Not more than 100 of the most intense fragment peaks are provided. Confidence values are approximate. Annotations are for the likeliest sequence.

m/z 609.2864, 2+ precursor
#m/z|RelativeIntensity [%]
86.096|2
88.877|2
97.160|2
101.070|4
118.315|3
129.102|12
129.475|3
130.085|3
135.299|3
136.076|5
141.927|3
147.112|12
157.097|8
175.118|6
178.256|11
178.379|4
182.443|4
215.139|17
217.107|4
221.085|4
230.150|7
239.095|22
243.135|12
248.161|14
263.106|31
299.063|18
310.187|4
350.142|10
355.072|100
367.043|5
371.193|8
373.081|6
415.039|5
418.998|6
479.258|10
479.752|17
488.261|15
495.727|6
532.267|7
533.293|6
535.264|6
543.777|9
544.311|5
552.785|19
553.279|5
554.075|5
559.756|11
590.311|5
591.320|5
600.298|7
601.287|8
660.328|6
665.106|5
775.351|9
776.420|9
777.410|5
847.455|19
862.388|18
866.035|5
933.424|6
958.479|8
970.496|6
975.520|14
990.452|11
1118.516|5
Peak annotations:
y1 +R	175.118
y4 +GYH	532.267
y5 +Q	660.328
y6 +D	775.351
y7 +S	862.388
y8 +A	933.424
y9 +G	990.452
y9(2+)	495.727
y11 +GA	1118.516
y11(2+)	559.756
b2 +VG	157.097
a2	129.102
parent-H2O(2+)	600.298
Imm-Q	101.070
Imm-Y	136.076
Potential peptides:
1. VGAGASDQGYHR (confidence 99%)
Formula: C50H76N18O18 | Theoretical neutral mass: 1216.5585 Da | Mass error: -0.2 ppm | Matched intensity: 19% | Residues whose order the peaks leave open: G9-H11
Probable co-eluting peptide: LEQADKDAVTK (2+), giving y1 147.112, b2 243.135, y2 248.161, b3 371.193, y5 533.293, y7 776.420, y8 847.455, b9 970.496, y9 975.520

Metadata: Sample conditions: organism: Saccharomyces cerevisiae. Digestion was done with trypsin. Fragmentation method: HCD.